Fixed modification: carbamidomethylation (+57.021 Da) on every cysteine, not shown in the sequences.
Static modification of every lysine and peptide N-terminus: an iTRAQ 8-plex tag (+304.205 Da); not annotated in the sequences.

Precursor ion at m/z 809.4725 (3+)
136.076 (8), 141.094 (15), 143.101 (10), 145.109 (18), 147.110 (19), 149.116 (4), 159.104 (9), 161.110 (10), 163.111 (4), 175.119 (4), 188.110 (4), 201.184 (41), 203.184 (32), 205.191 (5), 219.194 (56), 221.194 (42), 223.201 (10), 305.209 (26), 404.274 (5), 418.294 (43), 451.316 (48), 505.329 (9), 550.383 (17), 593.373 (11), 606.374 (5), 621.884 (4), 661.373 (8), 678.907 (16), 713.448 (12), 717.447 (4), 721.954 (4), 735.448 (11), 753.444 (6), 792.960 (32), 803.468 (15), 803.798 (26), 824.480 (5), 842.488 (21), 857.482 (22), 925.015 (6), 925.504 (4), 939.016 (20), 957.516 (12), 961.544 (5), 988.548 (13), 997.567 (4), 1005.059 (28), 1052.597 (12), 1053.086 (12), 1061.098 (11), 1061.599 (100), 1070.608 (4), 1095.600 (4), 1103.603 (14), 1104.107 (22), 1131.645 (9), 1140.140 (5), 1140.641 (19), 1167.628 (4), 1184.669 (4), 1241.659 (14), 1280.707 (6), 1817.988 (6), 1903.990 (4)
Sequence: LSTFKGNLDEYVK
Confidence in the match: secure
Competing matches: none found
Modifications: only the fixed ones | Chemical formula: C90[13C]21H180N25[15N]3O31 | Calculated monoisotopic mass: 2425.3985 Da | Matched intensity: 45% | Taxon: Phaeodactylum tricornutum
Fragment annotation:
- 451.316: y1
- 418.294: b1
- 792.960: b9++
- 1005.059: y12++
- 803.798: prec-NH3+++
- 305.209: cleaved tag
- 857.482: b10++
- 842.488: y4
- 939.016: b11++
- 550.383: y2
- 678.907: b7++
- 803.468: prec-H2O+++
- 1241.659: y8
- 988.548: b12++
- 713.448: y3
- 957.516: y5
- 1052.597: y6-H2O
- 593.373: b5++
- 735.448: b8++
- 505.329: b2
- 136.076: imm. Y
- 753.444: b4
- 606.374: b3
- 824.480: y4-H2O
- 961.544: y11++
- 1070.608: y6
- 621.884: b6++

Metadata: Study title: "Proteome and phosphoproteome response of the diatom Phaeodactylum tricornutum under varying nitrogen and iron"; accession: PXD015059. Species sampled: Phaeodactylum tricornutum. Protein digestion was performed with trypsin. Run on LTQ Orbitrap Velos.